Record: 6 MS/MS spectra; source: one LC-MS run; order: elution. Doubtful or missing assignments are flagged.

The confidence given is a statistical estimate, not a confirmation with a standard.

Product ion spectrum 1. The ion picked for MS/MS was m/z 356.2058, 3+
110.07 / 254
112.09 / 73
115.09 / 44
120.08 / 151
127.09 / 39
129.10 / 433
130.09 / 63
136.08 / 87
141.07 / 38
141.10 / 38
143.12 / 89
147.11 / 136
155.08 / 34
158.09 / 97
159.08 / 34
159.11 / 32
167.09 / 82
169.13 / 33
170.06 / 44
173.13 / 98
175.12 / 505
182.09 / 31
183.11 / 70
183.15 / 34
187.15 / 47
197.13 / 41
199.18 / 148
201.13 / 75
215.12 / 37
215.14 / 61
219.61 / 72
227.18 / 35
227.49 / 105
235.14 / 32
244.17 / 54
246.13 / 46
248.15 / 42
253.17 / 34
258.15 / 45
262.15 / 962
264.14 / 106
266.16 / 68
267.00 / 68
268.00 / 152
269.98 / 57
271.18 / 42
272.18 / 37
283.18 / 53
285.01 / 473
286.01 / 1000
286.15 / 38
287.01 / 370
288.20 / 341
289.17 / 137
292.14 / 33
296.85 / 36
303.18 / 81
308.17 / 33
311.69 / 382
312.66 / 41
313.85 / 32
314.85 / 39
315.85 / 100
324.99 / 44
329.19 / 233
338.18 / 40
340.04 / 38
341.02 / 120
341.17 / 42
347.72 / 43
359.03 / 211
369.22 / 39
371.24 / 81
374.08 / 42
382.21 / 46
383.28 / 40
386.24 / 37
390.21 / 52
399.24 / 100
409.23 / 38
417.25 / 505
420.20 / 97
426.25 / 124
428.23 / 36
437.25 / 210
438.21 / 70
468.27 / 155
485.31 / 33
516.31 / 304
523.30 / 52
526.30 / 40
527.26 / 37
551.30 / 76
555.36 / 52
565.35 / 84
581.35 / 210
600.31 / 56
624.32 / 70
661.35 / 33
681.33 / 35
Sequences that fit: {"HKD(+57.02)IVELR": "favoured"}
Fragment matches: immonium H = 110.07, immonium R-17 = 112.09, y(1)-17 = 158.09, y(1) = 175.12, b(3)^2 = 219.61, b(2)-18 = 248.15, b(2) = 266.16, y(2)-17 = 271.18, y(2) = 288.20, b(6)^2 = 390.21, y(3)-18 = 399.24, y(3) = 417.25, b(3)-18 = 420.20, b(3) = 438.21, y(4) = 516.31, a(4) = 523.30, b(4) = 551.30

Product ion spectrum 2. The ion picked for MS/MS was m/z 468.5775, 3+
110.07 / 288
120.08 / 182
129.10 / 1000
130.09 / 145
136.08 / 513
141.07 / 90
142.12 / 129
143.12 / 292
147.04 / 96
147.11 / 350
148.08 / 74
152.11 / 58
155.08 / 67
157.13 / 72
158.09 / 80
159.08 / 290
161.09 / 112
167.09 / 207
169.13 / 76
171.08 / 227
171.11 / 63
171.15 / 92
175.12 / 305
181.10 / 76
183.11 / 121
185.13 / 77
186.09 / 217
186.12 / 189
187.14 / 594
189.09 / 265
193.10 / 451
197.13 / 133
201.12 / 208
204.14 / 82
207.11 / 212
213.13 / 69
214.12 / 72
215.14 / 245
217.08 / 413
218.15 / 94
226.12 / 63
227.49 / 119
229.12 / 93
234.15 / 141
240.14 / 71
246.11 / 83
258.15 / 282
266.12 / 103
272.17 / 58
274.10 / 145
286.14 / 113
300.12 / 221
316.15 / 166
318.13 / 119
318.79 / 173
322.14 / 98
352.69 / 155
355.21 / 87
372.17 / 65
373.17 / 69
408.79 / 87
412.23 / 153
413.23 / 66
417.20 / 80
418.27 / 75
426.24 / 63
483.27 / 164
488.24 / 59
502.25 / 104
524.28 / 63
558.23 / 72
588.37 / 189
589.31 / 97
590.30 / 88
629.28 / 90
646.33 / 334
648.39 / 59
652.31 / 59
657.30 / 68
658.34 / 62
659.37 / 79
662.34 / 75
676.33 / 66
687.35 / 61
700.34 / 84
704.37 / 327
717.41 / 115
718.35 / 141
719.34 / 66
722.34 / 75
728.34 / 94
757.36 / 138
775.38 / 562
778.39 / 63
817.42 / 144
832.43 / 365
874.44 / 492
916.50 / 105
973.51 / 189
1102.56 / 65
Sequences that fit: {"ITSEVVEYAH(+57.02)AK": "favoured"}
Fragment matches: immonium H = 110.07, y(1)-18 = 129.10, y(1)-17 = 130.09, immonium Y = 136.08, y(1) = 147.11, a(2) = 187.14, b(2)-18 = 197.13, y(2)-17 = 201.12, b(2) = 215.14, y(2) = 218.15, TSE-18 internal = 300.12, SEV internal = 316.15, TSE internal = 318.13, y(3) = 412.23, TSEV internal = 417.20, y(4) = 483.27, EYAH(+57.02) internal = 558.23, y(5) = 646.33, y(6)-18 = 757.36, y(6) = 775.38, y(7) = 874.44, y(8) = 973.51, y(9) = 1102.56

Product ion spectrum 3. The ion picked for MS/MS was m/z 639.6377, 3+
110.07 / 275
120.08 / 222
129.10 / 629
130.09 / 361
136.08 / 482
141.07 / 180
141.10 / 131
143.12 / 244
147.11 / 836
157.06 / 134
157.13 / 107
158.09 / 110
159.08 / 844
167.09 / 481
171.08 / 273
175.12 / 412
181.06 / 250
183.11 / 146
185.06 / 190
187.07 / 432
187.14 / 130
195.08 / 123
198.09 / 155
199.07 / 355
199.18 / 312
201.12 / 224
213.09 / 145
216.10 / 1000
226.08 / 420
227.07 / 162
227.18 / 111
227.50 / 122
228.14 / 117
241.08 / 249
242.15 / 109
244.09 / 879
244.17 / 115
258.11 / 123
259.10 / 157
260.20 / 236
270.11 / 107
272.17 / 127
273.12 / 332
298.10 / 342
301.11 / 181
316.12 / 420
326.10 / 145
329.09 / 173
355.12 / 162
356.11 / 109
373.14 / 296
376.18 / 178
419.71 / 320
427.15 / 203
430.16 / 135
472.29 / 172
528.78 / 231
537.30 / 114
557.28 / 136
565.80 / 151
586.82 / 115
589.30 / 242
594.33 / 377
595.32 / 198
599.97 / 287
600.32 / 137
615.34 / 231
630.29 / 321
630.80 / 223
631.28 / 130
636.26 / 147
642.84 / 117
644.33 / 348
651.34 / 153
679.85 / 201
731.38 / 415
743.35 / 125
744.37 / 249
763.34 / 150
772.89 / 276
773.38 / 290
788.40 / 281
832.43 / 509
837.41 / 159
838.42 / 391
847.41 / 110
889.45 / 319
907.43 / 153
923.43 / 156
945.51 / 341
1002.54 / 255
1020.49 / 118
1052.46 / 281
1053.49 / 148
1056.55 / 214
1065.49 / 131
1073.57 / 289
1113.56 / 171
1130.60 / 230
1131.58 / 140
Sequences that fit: {"NEEGE(+57.02)EVQLTHGNYIK": "uncertain", "NEEGEE(+57.02)VQLTHGNYIK": "outside chance"}
The peaks do not settle the modification site.
Fragment matches for the leading candidate: immonium H = 110.07, y(1)-18 = 129.10, y(1)-17 = 130.09, immonium Y = 136.08, y(1) = 147.11, a(2) = 216.10, b(2)-18 = 226.08, b(2)-17 = 227.07, b(2) = 244.09, y(2) = 260.20, EEG-18 internal = 298.10, EEG internal = 316.12, b(3)-18 = 355.12, b(3)-17 = 356.11, b(3) = 373.14, b(4) = 430.16, y(9)-17^2 = 528.78, y(4) = 537.30, y(10)^2 = 586.82, y(5) = 594.33, y(11)-17^2 = 642.84, y(11)^2 = 651.34, y(6) = 731.38, y(12)^2 = 744.37, y(13)^2 = 772.89, y(13)^2 13C = 773.38, y(7) = 832.43, y(14)^2 = 837.41, y(8) = 945.51, y(9)-17 = 1056.55, y(9) = 1073.57

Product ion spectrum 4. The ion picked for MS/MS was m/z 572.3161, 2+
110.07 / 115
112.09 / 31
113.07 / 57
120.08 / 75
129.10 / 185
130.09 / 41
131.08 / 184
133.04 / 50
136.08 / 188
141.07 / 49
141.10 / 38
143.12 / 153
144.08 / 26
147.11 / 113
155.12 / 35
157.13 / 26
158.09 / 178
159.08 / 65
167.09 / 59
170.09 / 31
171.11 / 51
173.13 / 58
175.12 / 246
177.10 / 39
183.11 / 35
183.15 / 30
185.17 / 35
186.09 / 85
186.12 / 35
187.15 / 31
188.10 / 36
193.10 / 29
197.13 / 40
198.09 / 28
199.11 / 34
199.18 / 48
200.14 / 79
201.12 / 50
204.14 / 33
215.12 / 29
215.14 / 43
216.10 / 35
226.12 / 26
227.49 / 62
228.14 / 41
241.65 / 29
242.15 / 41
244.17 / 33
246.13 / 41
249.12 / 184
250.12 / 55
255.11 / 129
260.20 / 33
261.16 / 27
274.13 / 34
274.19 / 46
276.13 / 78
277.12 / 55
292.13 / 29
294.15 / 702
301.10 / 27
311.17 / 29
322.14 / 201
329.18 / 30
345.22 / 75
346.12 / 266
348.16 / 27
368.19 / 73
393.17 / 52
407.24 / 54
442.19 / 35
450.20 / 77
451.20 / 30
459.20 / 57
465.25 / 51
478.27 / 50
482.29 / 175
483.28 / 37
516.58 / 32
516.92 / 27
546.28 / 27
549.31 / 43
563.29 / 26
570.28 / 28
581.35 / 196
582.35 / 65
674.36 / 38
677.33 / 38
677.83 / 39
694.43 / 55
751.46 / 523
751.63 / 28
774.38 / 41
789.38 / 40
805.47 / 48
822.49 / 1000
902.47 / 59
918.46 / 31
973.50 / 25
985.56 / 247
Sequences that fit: {"(+57.02)-TYAGLVHAVR": "probable"}
Formula: C51H82N16O14; Error: -1.7 ppm; Bond coverage: 9 of 9; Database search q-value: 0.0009
Fragment matches: immonium H = 110.07, immonium R-17 = 112.09, a(1) = 131.08, immonium Y = 136.08, GL-28 internal = 143.12, y(1)-17 = 158.09, b(1) = 159.08, GL internal = 171.11, y(1) = 175.12, AGL internal = 242.15, y(2) = 274.19, YAG internal = 292.13, a(2) = 294.15, b(2) = 322.14, y(3) = 345.22, b(3) = 393.17, GLVH internal = 407.24, b(4) = 450.20, y(4)-17 = 465.25, y(4) = 482.29, b(5) = 563.29, y(5) = 581.35, y(6) = 694.43, y(7) = 751.46, y(8)-17 = 805.47, y(8) = 822.49, y(9) = 985.56

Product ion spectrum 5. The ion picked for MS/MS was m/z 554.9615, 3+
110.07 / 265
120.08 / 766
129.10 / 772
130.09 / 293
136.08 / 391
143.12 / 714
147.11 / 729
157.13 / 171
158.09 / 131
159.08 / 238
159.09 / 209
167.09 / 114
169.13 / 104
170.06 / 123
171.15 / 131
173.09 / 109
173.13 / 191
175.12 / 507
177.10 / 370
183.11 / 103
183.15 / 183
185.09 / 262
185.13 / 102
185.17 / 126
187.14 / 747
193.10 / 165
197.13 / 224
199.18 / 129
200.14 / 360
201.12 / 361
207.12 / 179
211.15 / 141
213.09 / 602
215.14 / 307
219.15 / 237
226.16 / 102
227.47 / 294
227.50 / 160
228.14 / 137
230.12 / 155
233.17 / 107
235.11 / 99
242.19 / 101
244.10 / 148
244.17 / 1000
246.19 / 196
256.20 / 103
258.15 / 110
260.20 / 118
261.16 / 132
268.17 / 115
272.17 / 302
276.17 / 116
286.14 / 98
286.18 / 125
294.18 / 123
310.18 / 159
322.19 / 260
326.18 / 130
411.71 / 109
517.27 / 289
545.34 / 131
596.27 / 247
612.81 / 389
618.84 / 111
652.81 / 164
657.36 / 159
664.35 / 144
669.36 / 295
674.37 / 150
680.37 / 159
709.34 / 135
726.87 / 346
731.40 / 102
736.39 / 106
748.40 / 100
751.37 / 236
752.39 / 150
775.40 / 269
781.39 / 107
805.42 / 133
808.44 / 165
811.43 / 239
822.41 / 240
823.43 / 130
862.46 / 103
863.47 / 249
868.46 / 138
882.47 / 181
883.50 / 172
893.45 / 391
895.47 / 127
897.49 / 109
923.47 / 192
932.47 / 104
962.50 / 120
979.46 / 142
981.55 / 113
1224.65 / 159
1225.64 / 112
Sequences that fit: {"LPDIGEGIHE(+57.02)GEIVK": "outside chance", "LPDIGEGIH(+57.02)EGEIVK": "outside chance", "LPDIGE(+57.02)GIHEGEIVK": "outside chance"}
The peaks do not settle the modification site.
Fragment matches for the leading candidate: immonium H = 110.07, y(1)-18 = 129.10, y(1)-17 = 130.09, y(1) = 147.11, a(2) = 183.15, b(2) = 211.15, y(2) = 246.19, b(3) = 326.18, y(5) = 545.34, y(11)^2 = 612.81, b(12)^2 = 652.81, b(7)-18 = 664.35, y(12)^2 = 669.36, b(13)^2 = 709.34, y(13)^2 = 726.87, y(6) = 731.40, y(14)^2 = 775.40, y(7) = 868.46, b(9) = 932.47, y(8) = 981.55, y(11) = 1224.65

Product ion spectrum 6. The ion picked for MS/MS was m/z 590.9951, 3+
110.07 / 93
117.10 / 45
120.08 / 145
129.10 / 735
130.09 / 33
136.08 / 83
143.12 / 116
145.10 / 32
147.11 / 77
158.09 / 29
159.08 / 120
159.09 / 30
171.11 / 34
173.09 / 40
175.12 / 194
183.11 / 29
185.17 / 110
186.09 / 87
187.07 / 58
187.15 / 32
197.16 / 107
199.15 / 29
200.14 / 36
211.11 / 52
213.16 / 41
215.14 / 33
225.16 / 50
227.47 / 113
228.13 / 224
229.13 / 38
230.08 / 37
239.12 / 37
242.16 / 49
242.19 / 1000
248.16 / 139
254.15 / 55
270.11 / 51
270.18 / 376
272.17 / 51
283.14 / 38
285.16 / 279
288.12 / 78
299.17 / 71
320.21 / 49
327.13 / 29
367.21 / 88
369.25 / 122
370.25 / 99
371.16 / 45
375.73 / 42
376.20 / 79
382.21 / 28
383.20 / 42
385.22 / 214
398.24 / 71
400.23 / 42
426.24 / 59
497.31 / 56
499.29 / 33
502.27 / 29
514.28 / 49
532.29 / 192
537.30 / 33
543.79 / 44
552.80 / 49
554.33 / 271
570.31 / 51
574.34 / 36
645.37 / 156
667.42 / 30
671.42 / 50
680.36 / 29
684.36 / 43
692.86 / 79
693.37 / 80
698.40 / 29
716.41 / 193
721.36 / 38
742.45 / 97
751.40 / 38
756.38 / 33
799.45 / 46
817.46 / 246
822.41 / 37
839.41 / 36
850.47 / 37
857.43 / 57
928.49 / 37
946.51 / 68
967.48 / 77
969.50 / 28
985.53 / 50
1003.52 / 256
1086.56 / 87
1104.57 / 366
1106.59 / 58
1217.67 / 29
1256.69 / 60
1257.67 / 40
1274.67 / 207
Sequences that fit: {"(+57.02)-VIVQGITGETALFHTK": "favoured"}
Fragment matches: immonium H = 110.07, immonium F = 120.08, a(1) = 129.10, y(1)-17 = 130.09, GI-28 internal = 143.12, TA-28 internal = 145.10, y(1) = 147.11, QG-28 internal = 158.09, TG internal = 159.08, GI internal = 171.11, TA internal = 173.09, IV-28 internal = 185.17, QG internal = 186.09, GE internal = 187.07, VQ-28 internal = 200.14, IV internal = 213.16, VQ internal = 228.13, a(2) = 242.19, y(2) = 248.16, TGE-18 internal = 270.11, b(2) = 270.18, TGE internal = 288.12, QGI internal = 299.17, y(3)-18 = 367.21, b(3) = 369.25, y(3) = 385.22, IVQG internal = 398.24, y(7)-18^2 = 400.23, b(4) = 497.31, y(9)^2 = 502.27, y(4)-18 = 514.28, y(4) = 532.29, b(5)-17 = 537.30, y(10)-18^2 = 543.79, y(10)^2 = 552.80, b(5) = 554.33, y(5) = 645.37, b(6) = 667.42, y(13)-18^2 = 692.86, y(13)-17^2 = 693.37, y(6)-18 = 698.40, y(6) = 716.41, y(14)^2 = 751.40, y(7)-18 = 799.45, y(7) = 817.46, y(8)-18 = 928.49, y(8) = 946.51, y(9)-18 = 985.53, y(9) = 1003.52, y(10)-18 = 1086.56, y(10) = 1104.57, y(11) = 1217.67, y(12)-17 = 1257.67, y(12) = 1274.67

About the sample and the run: The protease used was trypsin. The mass spectrometer used was Q Exactive HF, with HCD as the fragmentation method.